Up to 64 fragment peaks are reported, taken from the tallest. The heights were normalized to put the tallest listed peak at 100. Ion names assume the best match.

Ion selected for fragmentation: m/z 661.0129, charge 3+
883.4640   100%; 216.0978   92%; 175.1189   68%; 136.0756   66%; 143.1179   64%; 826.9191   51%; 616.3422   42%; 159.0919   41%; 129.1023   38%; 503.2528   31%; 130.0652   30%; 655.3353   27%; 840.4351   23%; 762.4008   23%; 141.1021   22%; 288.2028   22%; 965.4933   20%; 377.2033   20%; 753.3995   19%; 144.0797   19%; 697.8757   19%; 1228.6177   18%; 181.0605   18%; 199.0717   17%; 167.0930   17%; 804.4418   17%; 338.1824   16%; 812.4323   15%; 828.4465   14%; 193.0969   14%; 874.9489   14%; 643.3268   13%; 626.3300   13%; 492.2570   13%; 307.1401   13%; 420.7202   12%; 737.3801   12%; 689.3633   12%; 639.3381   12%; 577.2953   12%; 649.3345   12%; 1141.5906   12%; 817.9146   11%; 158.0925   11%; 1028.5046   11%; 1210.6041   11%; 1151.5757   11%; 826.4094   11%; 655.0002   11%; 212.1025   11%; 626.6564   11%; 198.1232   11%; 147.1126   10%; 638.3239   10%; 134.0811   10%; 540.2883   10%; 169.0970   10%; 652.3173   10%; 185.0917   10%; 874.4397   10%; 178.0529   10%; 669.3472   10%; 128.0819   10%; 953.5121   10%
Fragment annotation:
883.4640	y15(2+)
216.0978	b2
175.1189	y1
826.9191	y14(2+)
616.3422	y5
503.2528	y4
655.3353	p-17(3+)
840.4351	y7
762.4008	y13(2+)
377.2033	y6(2+)
753.3995	y6
697.8757	y12(2+)
1228.6177	b11
199.0717	b2-17
338.1824	int. LSH
874.9489	y15-17(2+)
420.7202	y7(2+)
689.3633	y12-17(2+)
1141.5906	b10
817.9146	y14-18(2+)
158.0925	y1-17
1028.5046	b9
1210.6041	b11-18
655.0002	p-18(3+)
953.5121	y8
Proposed peptide: SQLEEGREVLSHLQAQ[+0.9840]R
Certainty: 65%
Lower-ranked matches: SQLEEGREVLSHLQ[+0.9840]AQR 30%
Precursor neutral mass: 1980.017 Da

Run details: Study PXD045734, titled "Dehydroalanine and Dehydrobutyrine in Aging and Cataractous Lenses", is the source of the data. The sample was taken from Homo sapiens. The sample: material: lens fiber cells; extract: urea-insoluble fraction; lens region: outer nucleus. The proteins had been digested by trypsin. Run on Q Exactive, fragmented with HCD.